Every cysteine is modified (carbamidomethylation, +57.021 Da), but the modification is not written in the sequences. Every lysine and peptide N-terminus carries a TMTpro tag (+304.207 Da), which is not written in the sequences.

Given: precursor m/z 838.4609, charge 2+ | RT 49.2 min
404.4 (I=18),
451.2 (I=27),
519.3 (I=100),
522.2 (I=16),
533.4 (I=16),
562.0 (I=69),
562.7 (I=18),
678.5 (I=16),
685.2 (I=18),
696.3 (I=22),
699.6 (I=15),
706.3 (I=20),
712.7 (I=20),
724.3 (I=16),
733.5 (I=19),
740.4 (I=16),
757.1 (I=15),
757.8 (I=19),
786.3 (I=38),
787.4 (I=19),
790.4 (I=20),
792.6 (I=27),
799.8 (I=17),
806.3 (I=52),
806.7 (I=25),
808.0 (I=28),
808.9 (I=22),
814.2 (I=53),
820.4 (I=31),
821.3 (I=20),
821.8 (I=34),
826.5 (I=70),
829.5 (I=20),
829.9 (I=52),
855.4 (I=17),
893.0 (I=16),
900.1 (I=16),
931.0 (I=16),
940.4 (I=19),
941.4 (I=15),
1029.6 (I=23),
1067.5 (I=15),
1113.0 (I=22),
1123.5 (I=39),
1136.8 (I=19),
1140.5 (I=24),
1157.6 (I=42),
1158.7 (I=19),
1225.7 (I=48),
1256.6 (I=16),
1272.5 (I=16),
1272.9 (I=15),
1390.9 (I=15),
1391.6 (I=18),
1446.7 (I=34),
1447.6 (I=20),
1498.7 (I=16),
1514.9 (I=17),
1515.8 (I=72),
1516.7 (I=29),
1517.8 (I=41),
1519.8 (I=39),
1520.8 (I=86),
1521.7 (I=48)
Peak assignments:
  451.2 y(1)+ +K
  522.2 y(2)+ +A
  740.4 y(4)+ +SM
  1029.6 y(7)+ +STT
  1157.6 y(8)+ +Q
  1272.5 y(9)+ +D
  404.4 b(1)+ +V
  519.3 b(2)+ +D
  1225.7 b(9)+
  706.3 a(4)+
  829.9 precursor-H2O++
  1158.7 y(8)+ 13C
Interpretation: VDQSTTSMAK
P(correct): 0.99
Molecular formula: C58[13C]14H124N14[15N]4O24S; Calculated mass: 1674.9108 Da; Error: -2.1 ppm; Share of listed intensity explained: 22%; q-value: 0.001; From protein: Inhibitor of nuclear factor kappa-B kinase-interacting protein (IKBIP, Q70UQ0); Residues: 157-166; Protein's organism: Homo sapiens; Observed mass: 1674.907 Da; Order not shown by the fragments: S4-T6, S7-M8

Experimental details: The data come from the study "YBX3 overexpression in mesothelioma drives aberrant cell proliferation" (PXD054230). Organism: Homo sapiens. Recorded for this sample: material: cultured cells; mixed conditions: mesothelioma patient-derived cell lines 7T, 8T, 13T and healthy primary control cells. Proteolysis: trypsin. Instrument: Orbitrap Fusion Lumos; fragmentation: CID. Fragment tolerance: 0.5 m/z.